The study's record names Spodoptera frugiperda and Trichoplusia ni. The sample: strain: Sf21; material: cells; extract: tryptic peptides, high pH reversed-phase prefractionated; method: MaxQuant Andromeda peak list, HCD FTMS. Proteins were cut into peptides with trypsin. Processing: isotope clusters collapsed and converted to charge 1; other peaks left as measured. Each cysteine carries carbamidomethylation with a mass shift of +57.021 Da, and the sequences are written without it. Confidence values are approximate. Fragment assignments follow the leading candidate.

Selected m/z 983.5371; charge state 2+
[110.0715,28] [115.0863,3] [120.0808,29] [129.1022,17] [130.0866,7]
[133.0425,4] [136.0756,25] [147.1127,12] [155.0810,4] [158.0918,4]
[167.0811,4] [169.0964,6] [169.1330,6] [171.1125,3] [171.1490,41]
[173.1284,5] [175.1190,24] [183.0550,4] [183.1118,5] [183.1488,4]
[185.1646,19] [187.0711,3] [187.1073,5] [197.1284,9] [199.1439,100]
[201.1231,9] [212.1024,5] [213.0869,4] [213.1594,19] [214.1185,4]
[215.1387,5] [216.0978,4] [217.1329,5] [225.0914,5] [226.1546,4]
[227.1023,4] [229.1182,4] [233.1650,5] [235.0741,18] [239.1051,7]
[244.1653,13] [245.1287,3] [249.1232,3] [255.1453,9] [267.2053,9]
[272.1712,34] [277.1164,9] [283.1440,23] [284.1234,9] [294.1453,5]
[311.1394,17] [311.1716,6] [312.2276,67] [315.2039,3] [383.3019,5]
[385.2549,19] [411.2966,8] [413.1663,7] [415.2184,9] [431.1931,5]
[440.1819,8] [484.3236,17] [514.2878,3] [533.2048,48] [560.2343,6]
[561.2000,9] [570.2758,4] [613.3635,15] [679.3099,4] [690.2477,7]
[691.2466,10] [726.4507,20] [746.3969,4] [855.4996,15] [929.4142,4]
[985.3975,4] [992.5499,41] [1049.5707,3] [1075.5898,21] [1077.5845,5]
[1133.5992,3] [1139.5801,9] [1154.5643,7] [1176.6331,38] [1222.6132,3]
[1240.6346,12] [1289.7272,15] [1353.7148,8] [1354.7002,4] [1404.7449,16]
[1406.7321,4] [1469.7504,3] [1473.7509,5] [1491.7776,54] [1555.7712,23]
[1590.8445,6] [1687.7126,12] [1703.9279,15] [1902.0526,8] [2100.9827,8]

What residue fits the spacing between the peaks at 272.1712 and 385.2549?
The gap equals 113.0837 and corresponds to leucine or isoleucine (L/I), which has a residue mass of 113.0841.

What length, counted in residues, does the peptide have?
It contains 17 residues.

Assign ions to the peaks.
110.0715 → imm(H)
158.0918 → y1-NH3
169.0964 → internal VS-H2O
171.1490 → a2
175.1190 → y1
185.1646 → internal VL-CO
187.1073 → internal VS
197.1284 → internal LT-H2O
199.1439 → b2
201.1231 → internal DL-CO
213.1594 → internal VL
215.1387 → internal LT
229.1182 → internal DL
255.1453 → y2-NH3
272.1712 → y2
312.2276 → b3
383.3019 → a4
385.2549 → y3
411.2966 → b4
415.2184 → internal LVSD
484.3236 → y4
855.4996 → y7
992.5499 → y8
1075.5898 → y9-CH4SO
1139.5801 → y9
1176.6331 → y10-CH4SO
1222.6132 → b11-H2O
1289.7272 → y11-CH4SO
1353.7148 → b12
1404.7449 → y12-CH4SO
1491.7776 → y13-CH4SO
1555.7712 → y13
1590.8445 → y14-CH4SO
1703.9279 → y15-CH4SO

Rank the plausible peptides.
#1 VVLVSDLTM(ox)HELEVLPR, probability 99%

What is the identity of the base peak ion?
Ion: b2. m/z: 199.1439. Corresponds to the first 2 residues (VV), charge 1+.

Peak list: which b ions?
b2, b3, b4 and b12.

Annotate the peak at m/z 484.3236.
m/z 484.3236, ion y4, the last 4 residues (VLPR), charge 1+.

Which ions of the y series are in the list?
y1, y2, y3, y4, y7, y8, y9 and y13.